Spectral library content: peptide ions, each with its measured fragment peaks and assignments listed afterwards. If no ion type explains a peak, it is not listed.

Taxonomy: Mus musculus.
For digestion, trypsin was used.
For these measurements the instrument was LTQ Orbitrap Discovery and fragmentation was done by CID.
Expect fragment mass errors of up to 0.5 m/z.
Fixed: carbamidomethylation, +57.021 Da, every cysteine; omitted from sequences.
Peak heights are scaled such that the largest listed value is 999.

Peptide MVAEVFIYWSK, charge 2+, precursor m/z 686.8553
203.0   95 = a2
231.0   176 = b2
420.3   317 = y3
431.1   373 = b4
512.1   108 = b5-H2O
565.2   100 = y4-H2O
583.4   313 = y4
790.2   398 = b7
843.4   853 = y6
942.6   417 = y7
953.2   451 = b8
1071.4   175 = y8
1139.4   248 = b9
1142.4   999 = y9
1143.4   66 = y9 isotope
1226.3   115 = b10
Match probability: 99%